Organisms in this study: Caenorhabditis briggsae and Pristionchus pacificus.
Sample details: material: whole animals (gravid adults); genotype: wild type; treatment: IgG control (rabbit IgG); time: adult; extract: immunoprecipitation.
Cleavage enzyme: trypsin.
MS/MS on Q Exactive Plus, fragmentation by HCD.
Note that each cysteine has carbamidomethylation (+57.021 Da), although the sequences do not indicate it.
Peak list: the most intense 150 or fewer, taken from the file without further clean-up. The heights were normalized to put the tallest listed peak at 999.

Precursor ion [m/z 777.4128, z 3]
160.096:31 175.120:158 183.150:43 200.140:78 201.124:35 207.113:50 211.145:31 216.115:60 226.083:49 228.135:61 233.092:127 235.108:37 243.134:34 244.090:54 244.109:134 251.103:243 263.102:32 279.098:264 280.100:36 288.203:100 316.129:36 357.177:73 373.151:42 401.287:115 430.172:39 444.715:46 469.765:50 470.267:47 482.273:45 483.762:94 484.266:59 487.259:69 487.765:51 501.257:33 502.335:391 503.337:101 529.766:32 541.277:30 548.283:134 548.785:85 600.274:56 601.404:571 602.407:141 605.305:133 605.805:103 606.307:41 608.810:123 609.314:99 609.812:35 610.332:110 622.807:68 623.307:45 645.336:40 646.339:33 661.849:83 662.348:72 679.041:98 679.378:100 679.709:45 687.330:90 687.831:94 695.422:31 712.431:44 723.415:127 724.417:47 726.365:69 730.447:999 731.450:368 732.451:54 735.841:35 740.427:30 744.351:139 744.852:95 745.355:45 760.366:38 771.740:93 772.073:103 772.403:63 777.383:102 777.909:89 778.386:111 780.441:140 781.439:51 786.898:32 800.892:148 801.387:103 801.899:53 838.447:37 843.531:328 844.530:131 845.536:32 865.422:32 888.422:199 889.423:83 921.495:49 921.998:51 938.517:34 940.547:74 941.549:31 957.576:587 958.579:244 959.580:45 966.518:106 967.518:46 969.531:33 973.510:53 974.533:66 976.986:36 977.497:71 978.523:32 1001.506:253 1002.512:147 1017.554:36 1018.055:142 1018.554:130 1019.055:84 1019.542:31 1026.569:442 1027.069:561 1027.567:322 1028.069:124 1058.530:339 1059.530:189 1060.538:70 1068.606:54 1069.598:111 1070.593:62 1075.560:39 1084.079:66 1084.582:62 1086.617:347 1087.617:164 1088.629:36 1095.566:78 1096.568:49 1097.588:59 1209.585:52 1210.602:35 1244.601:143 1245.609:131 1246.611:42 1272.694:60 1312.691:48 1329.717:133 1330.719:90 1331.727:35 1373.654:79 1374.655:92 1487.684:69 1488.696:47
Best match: YDPIRDQIGWENLEVTLIR, 99%
Modifications: none | Molecular formula: C105H164N28O32 | Theoretical neutral mass: 2329.2066 Da | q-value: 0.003 | Protein: Lam-1 (WBGene00098403, A0A2A6CB13) | Location: 558-576 | Neutral mass: 2329.217 Da | Residues whose order the peaks leave open: P3-I4
Assignments:
* 175.120 = y(1)
* 183.150 = int(PI-CO)
* 200.140 = int(NL-CO)
* 201.124 = int(VT)
* 211.145 = int(PI)
* 216.115 = int(GW-CO)
* 228.135 = int(NL)
* 243.134 = int(LE)
* 244.109 = int(GW)
* 251.103 = a(2)
* 279.098 = b(2)
* 280.100 = b(2) M+1
* 288.203 = y(2)
* 316.129 = int(WE)
* 357.177 = int(DQI)
* 373.151 = int(GWE)
* 401.287 = y(3)
* 430.172 = int(WEN)
* 444.715 = b(7)²⁺
* 482.273 = int(DPIR)
* 501.257 = b(8)²⁺
* 502.335 = y(4)
* 503.337 = y(4) M+1
* 529.766 = b(9)²⁺
* 601.404 = y(5)
* 602.407 = y(5) M+1
* 610.332 = int(PIRDQ)
* 622.807 = b(10)²⁺
* 623.307 = b(10)²⁺ M+1
* 645.336 = b(5)
* 646.339 = b(5) M+1
* 687.330 = b(11)²⁺
* 687.831 = b(11)²⁺ M+1
* 712.431 = y(6)-H2O
* 723.415 = int(PIRDQI)
* 724.417 = int(PIRDQI) M+1
* 730.447 = y(6)
* 731.450 = y(6) M+1
* 732.451 = y(6) M+2
* 735.841 = b(12)-NH3²⁺
* 744.351 = b(12)²⁺
* 744.852 = b(12)²⁺ M+1
* 745.355 = b(12)²⁺ M+2
* 760.366 = b(6)
* 771.740 = prec-NH3³⁺
* 772.073 = prec-NH3³⁺ M+1
* 772.403 = prec-NH3³⁺ M+2
* 800.892 = b(13)²⁺
* 801.387 = b(13)²⁺ M+1
* 843.531 = y(7)
* 844.530 = y(7) M+1
* 845.536 = y(7) M+2
* 888.422 = b(7)
* 889.423 = b(7) M+1
* 921.495 = y(15)²⁺
* 921.998 = y(15)²⁺ M+1
* 940.547 = y(8)-NH3
* 941.549 = y(8)-NH3 M+1
* 957.576 = y(8)
* 958.579 = y(8) M+1
* 959.580 = y(8) M+2
* 969.531 = y(16)-NH3²⁺
* 973.510 = a(8)
* 1001.506 = b(8)
* 1002.512 = b(8) M+1
* 1017.554 = y(17)-H2O²⁺
* 1018.055 = y(17)-NH3²⁺
* 1018.554 = y(17)-NH3²⁺ M+1
* 1019.055 = y(17)-NH3²⁺ M+2
* 1026.569 = y(17)²⁺
* 1027.069 = y(17)²⁺ M+1
* 1027.567 = y(17)²⁺ M+2
* 1028.069 = y(17)²⁺ M+3
* 1058.530 = b(9)
* 1059.530 = b(9) M+1
* 1060.538 = b(9) M+2
* 1068.606 = y(9)-H2O
* 1069.598 = y(9)-NH3
* 1070.593 = y(9)-NH3 M+1
* 1075.560 = y(18)-NH3²⁺
* 1084.079 = y(18)²⁺
* 1084.582 = y(18)²⁺ M+1
* 1086.617 = y(9)
* 1087.617 = y(9) M+1
* 1088.629 = y(9) M+2
* 1244.601 = b(10)
* 1245.609 = b(10) M+1
* 1246.611 = b(10) M+2
* 1272.694 = y(10)
* 1312.691 = y(11)-NH3
* 1329.717 = y(11)
* 1330.719 = y(11) M+1
* 1331.727 = y(11) M+2
* 1373.654 = b(11)
* 1374.655 = b(11) M+1
* 1487.684 = b(12)
* 1488.696 = b(12) M+1